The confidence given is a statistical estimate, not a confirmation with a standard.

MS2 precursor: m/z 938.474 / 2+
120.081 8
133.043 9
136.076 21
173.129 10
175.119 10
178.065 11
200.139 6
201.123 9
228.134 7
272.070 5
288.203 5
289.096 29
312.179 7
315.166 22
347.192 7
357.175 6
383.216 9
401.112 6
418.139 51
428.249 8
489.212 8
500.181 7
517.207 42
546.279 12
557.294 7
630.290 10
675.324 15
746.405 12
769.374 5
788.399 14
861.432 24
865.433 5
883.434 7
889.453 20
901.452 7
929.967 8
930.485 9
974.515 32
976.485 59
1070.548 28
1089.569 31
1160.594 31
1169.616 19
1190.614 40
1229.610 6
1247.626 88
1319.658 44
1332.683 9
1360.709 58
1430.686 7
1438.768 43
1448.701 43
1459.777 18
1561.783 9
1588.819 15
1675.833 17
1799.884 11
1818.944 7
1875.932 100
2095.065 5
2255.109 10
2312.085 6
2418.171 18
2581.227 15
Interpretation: SLNLEETLSTLEYAHR - 0.99
Modified residues: none; Monoisotopic mass: 1874.9374 Da; Cleavages seen: 14 of 15; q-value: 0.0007; From protein: Kinesin-like protein KIF11 (KIF11, P52732); Protein positions: 340-355; Organism: Homo sapiens; Neutral mass: 1874.933 Da; Cleavage: one end was not made by the enzyme
Fragment assignments: 136.08 [Imm-Y] | 173.13 [a2] | 175.12 [y1] | 201.12 [b2] | 312.18 [y2] | 315.17 [b3] | 357.18 [int NLE] | 383.22 [y3] | 428.25 [b4] | 546.28 [y4] | 557.29 [b5] | 675.32 [y5] | 769.37 [b7-18] | 788.40 [y6] | 883.43 [b8-17] | 889.45 [y7] | 929.97 [parent-17(2+)] | 976.49 [y8] | 1089.57 [y9] | 1190.61 [y10] | 1319.66 [y11] | 1430.69 [y12-18] | 1448.70 [y12] | 1561.78 [y13] | 1675.83 [y14]

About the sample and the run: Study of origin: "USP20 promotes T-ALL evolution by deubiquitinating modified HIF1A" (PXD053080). Taxonomy: Homo sapiens. Sample conditions: material: cell lysate immunoprecipitate; genotype: USP20-Flag overexpression; treatment: control IgG pull-down. Peptides were generated by digestion with trypsin. MS instrument: Orbitrap Exploris 480. These are deconvoluted peaks, so an ion of higher charge, the precursor included, can appear at its 1+ m/z.